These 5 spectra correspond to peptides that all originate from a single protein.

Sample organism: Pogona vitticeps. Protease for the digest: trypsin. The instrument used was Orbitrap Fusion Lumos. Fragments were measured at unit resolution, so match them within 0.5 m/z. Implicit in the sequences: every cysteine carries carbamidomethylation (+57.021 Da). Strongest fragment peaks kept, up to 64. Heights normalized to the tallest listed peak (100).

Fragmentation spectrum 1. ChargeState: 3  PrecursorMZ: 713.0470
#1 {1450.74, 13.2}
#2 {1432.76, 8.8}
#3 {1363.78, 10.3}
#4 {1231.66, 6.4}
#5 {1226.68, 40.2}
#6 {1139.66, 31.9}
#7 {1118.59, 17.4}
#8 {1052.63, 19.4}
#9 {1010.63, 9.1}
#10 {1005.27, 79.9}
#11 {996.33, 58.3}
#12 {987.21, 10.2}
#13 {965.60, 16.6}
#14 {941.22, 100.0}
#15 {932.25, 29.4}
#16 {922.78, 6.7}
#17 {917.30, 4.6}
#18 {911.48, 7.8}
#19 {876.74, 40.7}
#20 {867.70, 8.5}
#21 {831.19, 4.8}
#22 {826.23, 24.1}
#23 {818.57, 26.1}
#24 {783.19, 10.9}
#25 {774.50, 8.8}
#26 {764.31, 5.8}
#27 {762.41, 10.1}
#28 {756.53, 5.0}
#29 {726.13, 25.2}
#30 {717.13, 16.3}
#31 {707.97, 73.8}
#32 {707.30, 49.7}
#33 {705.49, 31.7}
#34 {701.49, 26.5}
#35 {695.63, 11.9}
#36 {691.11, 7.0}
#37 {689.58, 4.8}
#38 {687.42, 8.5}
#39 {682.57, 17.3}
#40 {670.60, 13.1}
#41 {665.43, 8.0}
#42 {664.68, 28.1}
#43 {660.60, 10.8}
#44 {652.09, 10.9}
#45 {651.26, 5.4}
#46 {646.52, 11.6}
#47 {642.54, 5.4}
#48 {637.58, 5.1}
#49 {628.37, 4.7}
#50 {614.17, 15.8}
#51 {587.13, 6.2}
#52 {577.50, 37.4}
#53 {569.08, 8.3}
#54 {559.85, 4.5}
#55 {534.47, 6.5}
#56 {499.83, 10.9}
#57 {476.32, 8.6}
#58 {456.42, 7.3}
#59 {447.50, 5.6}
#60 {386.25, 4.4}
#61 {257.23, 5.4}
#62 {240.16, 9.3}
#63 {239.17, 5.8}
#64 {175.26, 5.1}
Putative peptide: KQETSISHSSSFLKTTSIR [0.99]
Ions assigned:
#1 {1450.74, 13.2} (y13)
#2 {1432.76, 8.8} (b13)
#3 {1363.78, 10.3} (y12)
#4 {1231.66, 6.4} (none)
#5 {1226.68, 40.2} (y11)
#6 {1139.66, 31.9} (y10)
#7 {1118.59, 17.4} (none)
#8 {1052.63, 19.4} (y9)
#9 {1010.63, 9.1} (none)
#10 {1005.27, 79.9} (y18(2+))
#11 {996.33, 58.3} (none)
#12 {987.21, 10.2} (none)
#13 {965.60, 16.6} (y8)
#14 {941.22, 100.0} (y17(2+))
#15 {932.25, 29.4} (y17-18(2+))
#16 {922.78, 6.7} (none)
#17 {917.30, 4.6} (none)
#18 {911.48, 7.8} (b8)
#19 {876.74, 40.7} (y16(2+))
#20 {867.70, 8.5} (y16-18(2+))
#21 {831.19, 4.8} (none)
#22 {826.23, 24.1} (y15(2+))
#23 {818.57, 26.1} (y7)
#24 {783.19, 10.9} (none)
#25 {774.50, 8.8} (b7)
#26 {764.31, 5.8} (none)
#27 {762.41, 10.1} (none)
#28 {756.53, 5.0} (b7-18)
#29 {726.13, 25.2} (y13(2+))
#30 {717.13, 16.3} (b13(2+) or y13-18(2+))
#31 {707.97, 73.8} (b13-18(2+))
#32 {707.30, 49.7} (precursor-18(3+))
#33 {705.49, 31.7} (y6)
#34 {701.49, 26.5} (none)
#35 {695.63, 11.9} (none)
#36 {691.11, 7.0} (none)
#37 {689.58, 4.8} (none)
#38 {687.42, 8.5} (b6)
#39 {682.57, 17.3} (y12(2+))
#40 {670.60, 13.1} (y18(3+))
#41 {665.43, 8.0} (none)
#42 {664.68, 28.1} (none)
#43 {660.60, 10.8} (b12(2+))
#44 {652.09, 10.9} (none)
#45 {651.26, 5.4} (b12-18(2+))
#46 {646.52, 11.6} (none)
#47 {642.54, 5.4} (none)
#48 {637.58, 5.1} (none)
#49 {628.37, 4.7} (none)
#50 {614.17, 15.8} (y11(2+))
#51 {587.13, 6.2} (b11(2+))
#52 {577.50, 37.4} (y5)
#53 {569.08, 8.3} (none)
#54 {559.85, 4.5} (none)
#55 {534.47, 6.5} (b10-18(2+))
#56 {499.83, 10.9} (b9(2+))
#57 {476.32, 8.6} (y4)
#58 {456.42, 7.3} (b8(2+))
#59 {447.50, 5.6} (none)
#60 {386.25, 4.4} (b3)
#61 {257.23, 5.4} (b2)
#62 {240.16, 9.3} (b2-17)
#63 {239.17, 5.8} (b2-18)
#64 {175.26, 5.1} (y1)

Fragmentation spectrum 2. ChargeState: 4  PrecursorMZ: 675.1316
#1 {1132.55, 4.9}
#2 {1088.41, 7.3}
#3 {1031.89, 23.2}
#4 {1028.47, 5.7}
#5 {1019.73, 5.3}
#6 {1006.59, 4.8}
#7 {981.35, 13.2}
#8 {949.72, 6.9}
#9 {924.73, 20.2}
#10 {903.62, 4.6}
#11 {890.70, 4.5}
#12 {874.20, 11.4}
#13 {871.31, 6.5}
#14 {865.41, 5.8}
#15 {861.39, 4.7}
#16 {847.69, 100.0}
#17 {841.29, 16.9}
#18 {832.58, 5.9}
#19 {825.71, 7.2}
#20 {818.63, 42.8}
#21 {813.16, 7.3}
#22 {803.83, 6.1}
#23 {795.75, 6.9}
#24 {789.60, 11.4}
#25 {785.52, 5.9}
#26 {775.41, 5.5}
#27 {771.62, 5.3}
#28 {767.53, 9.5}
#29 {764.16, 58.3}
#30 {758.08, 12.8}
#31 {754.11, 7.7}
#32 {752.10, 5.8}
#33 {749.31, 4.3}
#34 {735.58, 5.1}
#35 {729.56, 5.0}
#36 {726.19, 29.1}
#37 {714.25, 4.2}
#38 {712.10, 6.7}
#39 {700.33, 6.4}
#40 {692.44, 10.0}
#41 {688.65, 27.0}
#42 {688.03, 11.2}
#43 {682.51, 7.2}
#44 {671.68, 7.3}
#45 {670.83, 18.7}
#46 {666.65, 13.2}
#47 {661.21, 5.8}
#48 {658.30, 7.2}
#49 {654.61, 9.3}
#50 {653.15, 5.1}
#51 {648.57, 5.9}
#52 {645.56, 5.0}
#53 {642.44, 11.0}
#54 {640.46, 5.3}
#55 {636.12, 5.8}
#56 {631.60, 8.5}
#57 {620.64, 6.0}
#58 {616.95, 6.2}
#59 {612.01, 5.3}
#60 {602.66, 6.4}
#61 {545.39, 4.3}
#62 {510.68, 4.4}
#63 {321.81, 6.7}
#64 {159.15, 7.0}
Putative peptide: SASYNLTLTLQKSKRPAPVPTATPR [0.99]
Ions assigned:
#1 {1132.55, 4.9} (none)
#2 {1088.41, 7.3} (y20(2+))
#3 {1031.89, 23.2} (y19(2+))
#4 {1028.47, 5.7} (none)
#5 {1019.73, 5.3} (none)
#6 {1006.59, 4.8} (y10)
#7 {981.35, 13.2} (y18(2+))
#8 {949.72, 6.9} (none)
#9 {924.73, 20.2} (y17(2+))
#10 {903.62, 4.6} (none)
#11 {890.70, 4.5} (none)
#12 {874.20, 11.4} (y16(2+))
#13 {871.31, 6.5} (none)
#14 {865.41, 5.8} (none)
#15 {861.39, 4.7} (none)
#16 {847.69, 100.0} (none)
#17 {841.29, 16.9} (none)
#18 {832.58, 5.9} (none)
#19 {825.71, 7.2} (none)
#20 {818.63, 42.8} (y22(3+))
#21 {813.16, 7.3} (none)
#22 {803.83, 6.1} (none)
#23 {795.75, 6.9} (none)
#24 {789.60, 11.4} (none)
#25 {785.52, 5.9} (none)
#26 {775.41, 5.5} (none)
#27 {771.62, 5.3} (none)
#28 {767.53, 9.5} (none)
#29 {764.16, 58.3} (y21(3+))
#30 {758.08, 12.8} (none)
#31 {754.11, 7.7} (none)
#32 {752.10, 5.8} (none)
#33 {749.31, 4.3} (none)
#34 {735.58, 5.1} (none)
#35 {729.56, 5.0} (none)
#36 {726.19, 29.1} (y20(3+))
#37 {714.25, 4.2} (none)
#38 {712.10, 6.7} (none)
#39 {700.33, 6.4} (none)
#40 {692.44, 10.0} (none)
#41 {688.65, 27.0} (none)
#42 {688.03, 11.2} (y19(3+))
#43 {682.51, 7.2} (none)
#44 {671.68, 7.3} (none)
#45 {670.83, 18.7} (precursor-18(4+))
#46 {666.65, 13.2} (none)
#47 {661.21, 5.8} (none)
#48 {658.30, 7.2} (none)
#49 {654.61, 9.3} (y18(3+))
#50 {653.15, 5.1} (none)
#51 {648.57, 5.9} (none)
#52 {645.56, 5.0} (none)
#53 {642.44, 11.0} (y6)
#54 {640.46, 5.3} (none)
#55 {636.12, 5.8} (none)
#56 {631.60, 8.5} (none)
#57 {620.64, 6.0} (none)
#58 {616.95, 6.2} (none)
#59 {612.01, 5.3} (none)
#60 {602.66, 6.4} (none)
#61 {545.39, 4.3} (y5)
#62 {510.68, 4.4} (none)
#63 {321.81, 6.7} (none)
#64 {159.15, 7.0} (b2)

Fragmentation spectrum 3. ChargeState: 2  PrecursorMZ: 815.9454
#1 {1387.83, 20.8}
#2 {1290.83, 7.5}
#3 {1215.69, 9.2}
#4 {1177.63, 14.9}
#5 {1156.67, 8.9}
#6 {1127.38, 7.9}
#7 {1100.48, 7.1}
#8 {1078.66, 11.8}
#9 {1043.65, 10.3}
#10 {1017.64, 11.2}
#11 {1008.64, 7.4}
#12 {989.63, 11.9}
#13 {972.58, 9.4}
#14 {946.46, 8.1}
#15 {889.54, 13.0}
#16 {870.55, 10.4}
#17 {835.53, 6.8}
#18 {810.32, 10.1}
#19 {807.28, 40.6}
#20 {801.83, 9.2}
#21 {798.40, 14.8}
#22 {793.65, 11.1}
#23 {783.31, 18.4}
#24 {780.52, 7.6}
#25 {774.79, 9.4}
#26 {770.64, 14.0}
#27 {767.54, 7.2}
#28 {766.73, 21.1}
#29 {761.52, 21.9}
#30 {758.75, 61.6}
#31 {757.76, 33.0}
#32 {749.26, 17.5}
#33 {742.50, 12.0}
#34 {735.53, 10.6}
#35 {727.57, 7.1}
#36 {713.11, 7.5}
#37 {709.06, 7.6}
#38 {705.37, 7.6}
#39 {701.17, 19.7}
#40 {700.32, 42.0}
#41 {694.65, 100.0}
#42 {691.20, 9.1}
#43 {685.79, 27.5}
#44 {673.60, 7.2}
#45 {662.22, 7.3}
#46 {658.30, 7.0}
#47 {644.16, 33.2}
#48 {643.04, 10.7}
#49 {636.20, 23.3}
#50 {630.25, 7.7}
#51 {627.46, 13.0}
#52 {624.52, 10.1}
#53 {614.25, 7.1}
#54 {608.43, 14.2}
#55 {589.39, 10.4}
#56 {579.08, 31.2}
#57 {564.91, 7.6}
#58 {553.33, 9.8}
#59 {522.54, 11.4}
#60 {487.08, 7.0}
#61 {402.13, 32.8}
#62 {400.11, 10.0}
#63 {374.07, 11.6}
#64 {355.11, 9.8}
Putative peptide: DKPLCKKHAHAINV [0.99]
Ions assigned:
#1 {1387.83, 20.8} (y12)
#2 {1290.83, 7.5} (y11)
#3 {1215.69, 9.2} (b10)
#4 {1177.63, 14.9} (y10)
#5 {1156.67, 8.9} (none)
#6 {1127.38, 7.9} (none)
#7 {1100.48, 7.1} (none)
#8 {1078.66, 11.8} (b9)
#9 {1043.65, 10.3} (none)
#10 {1017.64, 11.2} (y9)
#11 {1008.64, 7.4} (none)
#12 {989.63, 11.9} (b8-18)
#13 {972.58, 9.4} (none)
#14 {946.46, 8.1} (none)
#15 {889.54, 13.0} (y8)
#16 {870.55, 10.4} (b7)
#17 {835.53, 6.8} (none)
#18 {810.32, 10.1} (none)
#19 {807.28, 40.6} (precursor-18(2+))
#20 {801.83, 9.2} (none)
#21 {798.40, 14.8} (none)
#22 {793.65, 11.1} (none)
#23 {783.31, 18.4} (none)
#24 {780.52, 7.6} (none)
#25 {774.79, 9.4} (none)
#26 {770.64, 14.0} (none)
#27 {767.54, 7.2} (none)
#28 {766.73, 21.1} (none)
#29 {761.52, 21.9} (y7)
#30 {758.75, 61.6} (y13(2+))
#31 {757.76, 33.0} (b13(2+))
#32 {749.26, 17.5} (none)
#33 {742.50, 12.0} (b6)
#34 {735.53, 10.6} (none)
#35 {727.57, 7.1} (none)
#36 {713.11, 7.5} (none)
#37 {709.06, 7.6} (none)
#38 {705.37, 7.6} (none)
#39 {701.17, 19.7} (none)
#40 {700.32, 42.0} (b12(2+))
#41 {694.65, 100.0} (y12(2+))
#42 {691.20, 9.1} (none)
#43 {685.79, 27.5} (none)
#44 {673.60, 7.2} (none)
#45 {662.22, 7.3} (none)
#46 {658.30, 7.0} (none)
#47 {644.16, 33.2} (b11(2+))
#48 {643.04, 10.7} (none)
#49 {636.20, 23.3} (none)
#50 {630.25, 7.7} (none)
#51 {627.46, 13.0} (none)
#52 {624.52, 10.1} (y6)
#53 {614.25, 7.1} (b5)
#54 {608.43, 14.2} (b10(2+))
#55 {589.39, 10.4} (y10(2+))
#56 {579.08, 31.2} (none)
#57 {564.91, 7.6} (none)
#58 {553.33, 9.8} (y5)
#59 {522.54, 11.4} (none)
#60 {487.08, 7.0} (none)
#61 {402.13, 32.8} (none)
#62 {400.11, 10.0} (none)
#63 {374.07, 11.6} (none)
#64 {355.11, 9.8} (none)

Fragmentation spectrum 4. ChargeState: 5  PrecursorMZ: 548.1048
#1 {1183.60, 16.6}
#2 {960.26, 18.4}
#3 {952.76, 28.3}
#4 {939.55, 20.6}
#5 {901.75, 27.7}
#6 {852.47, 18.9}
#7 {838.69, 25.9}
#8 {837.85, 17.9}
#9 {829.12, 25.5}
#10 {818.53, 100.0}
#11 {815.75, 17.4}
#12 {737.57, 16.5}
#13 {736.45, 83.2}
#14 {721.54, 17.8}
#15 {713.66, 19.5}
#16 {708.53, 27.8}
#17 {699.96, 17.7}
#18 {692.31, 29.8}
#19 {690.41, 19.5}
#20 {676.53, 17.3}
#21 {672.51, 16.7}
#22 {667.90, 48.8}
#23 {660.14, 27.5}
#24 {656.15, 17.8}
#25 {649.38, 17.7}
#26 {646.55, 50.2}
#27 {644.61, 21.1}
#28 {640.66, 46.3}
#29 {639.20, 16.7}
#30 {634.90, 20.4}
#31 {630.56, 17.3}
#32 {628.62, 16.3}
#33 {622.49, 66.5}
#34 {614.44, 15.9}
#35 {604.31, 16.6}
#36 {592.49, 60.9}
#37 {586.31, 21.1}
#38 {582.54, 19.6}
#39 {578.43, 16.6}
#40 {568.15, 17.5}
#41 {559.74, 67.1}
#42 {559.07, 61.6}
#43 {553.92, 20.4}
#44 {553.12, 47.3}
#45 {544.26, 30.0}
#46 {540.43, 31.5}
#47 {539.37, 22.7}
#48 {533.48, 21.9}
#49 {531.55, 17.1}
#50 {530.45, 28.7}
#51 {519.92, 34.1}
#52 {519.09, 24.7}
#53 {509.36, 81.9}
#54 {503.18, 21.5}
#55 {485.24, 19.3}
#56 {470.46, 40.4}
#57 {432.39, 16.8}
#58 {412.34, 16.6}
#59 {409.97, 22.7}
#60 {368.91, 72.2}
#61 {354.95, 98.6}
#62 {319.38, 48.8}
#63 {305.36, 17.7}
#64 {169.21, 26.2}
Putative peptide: SKRPAPVPTATPRIDSPM[Oxidation]PVIPHQK [0.99]
Ions assigned:
#1 {1183.60, 16.6} (none)
#2 {960.26, 18.4} (b18(2+))
#3 {952.76, 28.3} (y17(2+))
#4 {939.55, 20.6} (none)
#5 {901.75, 27.7} (none)
#6 {852.47, 18.9} (none)
#7 {838.69, 25.9} (none)
#8 {837.85, 17.9} (none)
#9 {829.12, 25.5} (b16-18(2+))
#10 {818.53, 100.0} (y7)
#11 {815.75, 17.4} (none)
#12 {737.57, 16.5} (b7 iso1)
#13 {736.45, 83.2} (b7)
#14 {721.54, 17.8} (y6)
#15 {713.66, 19.5} (none)
#16 {708.53, 27.8} (a7)
#17 {699.96, 17.7} (none)
#18 {692.31, 29.8} (none)
#19 {690.41, 19.5} (none)
#20 {676.53, 17.3} (none)
#21 {672.51, 16.7} (none)
#22 {667.90, 48.8} (y18(3+))
#23 {660.14, 27.5} (none)
#24 {656.15, 17.8} (none)
#25 {649.38, 17.7} (none)
#26 {646.55, 50.2} (none)
#27 {644.61, 21.1} (none)
#28 {640.66, 46.3} (b18(3+))
#29 {639.20, 16.7} (none)
#30 {634.90, 20.4} (none)
#31 {630.56, 17.3} (none)
#32 {628.62, 16.3} (none)
#33 {622.49, 66.5} (y5)
#34 {614.44, 15.9} (none)
#35 {604.31, 16.6} (none)
#36 {592.49, 60.9} (none)
#37 {586.31, 21.1} (none)
#38 {582.54, 19.6} (none)
#39 {578.43, 16.6} (none)
#40 {568.15, 17.5} (none)
#41 {559.74, 67.1} (none)
#42 {559.07, 61.6} (b16(3+))
#43 {553.92, 20.4} (none)
#44 {553.12, 47.3} (none)
#45 {544.26, 30.0} (none)
#46 {540.43, 31.5} (b5)
#47 {539.37, 22.7} (none)
#48 {533.48, 21.9} (none)
#49 {531.55, 17.1} (none)
#50 {530.45, 28.7} (none)
#51 {519.92, 34.1} (none)
#52 {519.09, 24.7} (none)
#53 {509.36, 81.9} (y4)
#54 {503.18, 21.5} (none)
#55 {485.24, 19.3} (none)
#56 {470.46, 40.4} (none)
#57 {432.39, 16.8} (none)
#58 {412.34, 16.6} (y3)
#59 {409.97, 22.7} (y7(2+))
#60 {368.91, 72.2} (b7(2+))
#61 {354.95, 98.6} (none)
#62 {319.38, 48.8} (b6(2+))
#63 {305.36, 17.7} (none)
#64 {169.21, 26.2} (none)

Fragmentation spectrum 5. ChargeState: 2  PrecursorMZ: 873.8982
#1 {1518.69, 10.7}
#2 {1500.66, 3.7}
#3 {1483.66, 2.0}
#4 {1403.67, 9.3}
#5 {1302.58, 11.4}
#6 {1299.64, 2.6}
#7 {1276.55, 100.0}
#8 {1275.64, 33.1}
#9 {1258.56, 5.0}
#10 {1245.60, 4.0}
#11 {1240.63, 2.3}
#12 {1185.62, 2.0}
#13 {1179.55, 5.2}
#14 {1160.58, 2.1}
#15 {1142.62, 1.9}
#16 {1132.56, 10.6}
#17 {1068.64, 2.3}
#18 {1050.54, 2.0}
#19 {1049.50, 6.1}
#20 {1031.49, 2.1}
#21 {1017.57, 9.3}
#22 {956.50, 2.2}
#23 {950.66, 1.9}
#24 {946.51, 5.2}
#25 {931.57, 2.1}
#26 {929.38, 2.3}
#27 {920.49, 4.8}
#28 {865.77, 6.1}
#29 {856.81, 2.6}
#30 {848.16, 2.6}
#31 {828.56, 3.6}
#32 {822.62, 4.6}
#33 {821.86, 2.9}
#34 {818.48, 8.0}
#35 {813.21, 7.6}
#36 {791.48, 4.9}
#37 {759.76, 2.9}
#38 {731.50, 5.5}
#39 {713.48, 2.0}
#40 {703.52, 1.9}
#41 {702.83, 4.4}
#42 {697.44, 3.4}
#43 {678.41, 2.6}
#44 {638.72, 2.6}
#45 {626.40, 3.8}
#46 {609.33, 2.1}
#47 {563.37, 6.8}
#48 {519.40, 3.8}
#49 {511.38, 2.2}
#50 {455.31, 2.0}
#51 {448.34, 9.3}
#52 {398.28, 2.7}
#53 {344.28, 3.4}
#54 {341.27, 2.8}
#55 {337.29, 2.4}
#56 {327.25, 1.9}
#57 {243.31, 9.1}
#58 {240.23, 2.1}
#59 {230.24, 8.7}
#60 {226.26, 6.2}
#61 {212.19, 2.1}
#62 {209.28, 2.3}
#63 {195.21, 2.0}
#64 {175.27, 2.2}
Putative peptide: TQNKPEEELDDWSR [0.99]
Ions assigned:
#1 {1518.69, 10.7} (none)
#2 {1500.66, 3.7} (y12-17)
#3 {1483.66, 2.0} (none)
#4 {1403.67, 9.3} (y11)
#5 {1302.58, 11.4} (none)
#6 {1299.64, 2.6} (b11)
#7 {1276.55, 100.0} (none)
#8 {1275.64, 33.1} (y10)
#9 {1258.56, 5.0} (y10-17)
#10 {1245.60, 4.0} (none)
#11 {1240.63, 2.3} (none)
#12 {1185.62, 2.0} (none)
#13 {1179.55, 5.2} (none)
#14 {1160.58, 2.1} (y9-18)
#15 {1142.62, 1.9} (none)
#16 {1132.56, 10.6} (none)
#17 {1068.64, 2.3} (none)
#18 {1050.54, 2.0} (y8 iso1)
#19 {1049.50, 6.1} (y8)
#20 {1031.49, 2.1} (y8-18)
#21 {1017.57, 9.3} (none)
#22 {956.50, 2.2} (b8)
#23 {950.66, 1.9} (none)
#24 {946.51, 5.2} (none)
#25 {931.57, 2.1} (none)
#26 {929.38, 2.3} (none)
#27 {920.49, 4.8} (y7)
#28 {865.77, 6.1} (none)
#29 {856.81, 2.6} (none)
#30 {848.16, 2.6} (none)
#31 {828.56, 3.6} (none)
#32 {822.62, 4.6} (none)
#33 {821.86, 2.9} (none)
#34 {818.48, 8.0} (none)
#35 {813.21, 7.6} (none)
#36 {791.48, 4.9} (y6)
#37 {759.76, 2.9} (none)
#38 {731.50, 5.5} (none)
#39 {713.48, 2.0} (none)
#40 {703.52, 1.9} (none)
#41 {702.83, 4.4} (none)
#42 {697.44, 3.4} (none)
#43 {678.41, 2.6} (y5)
#44 {638.72, 2.6} (none)
#45 {626.40, 3.8} (none)
#46 {609.33, 2.1} (none)
#47 {563.37, 6.8} (y4)
#48 {519.40, 3.8} (none)
#49 {511.38, 2.2} (none)
#50 {455.31, 2.0} (b4-17)
#51 {448.34, 9.3} (y3)
#52 {398.28, 2.7} (none)
#53 {344.28, 3.4} (b3)
#54 {341.27, 2.8} (none)
#55 {337.29, 2.4} (none)
#56 {327.25, 1.9} (b3-17)
#57 {243.31, 9.1} (none)
#58 {240.23, 2.1} (none)
#59 {230.24, 8.7} (b2)
#60 {226.26, 6.2} (none)
#61 {212.19, 2.1} (b2-18)
#62 {209.28, 2.3} (none)
#63 {195.21, 2.0} (none)
#64 {175.27, 2.2} (y1)

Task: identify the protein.
LIM domain-binding protein 3 isoform X1 (LDB3, A0A6J0ULN4).

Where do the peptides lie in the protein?
SASYNLTLTLQKSKRPAPVPTATPR (71-95), SKRPAPVPTATPRIDSPMPVIPHQK (83-107), KQETSISHSSSFLKTTSIR (147-165), TQNKPEEELDDWSR (265-278), DKPLCKKHAHAINV (782-795).

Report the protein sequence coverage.
11% (84 of 795 residues).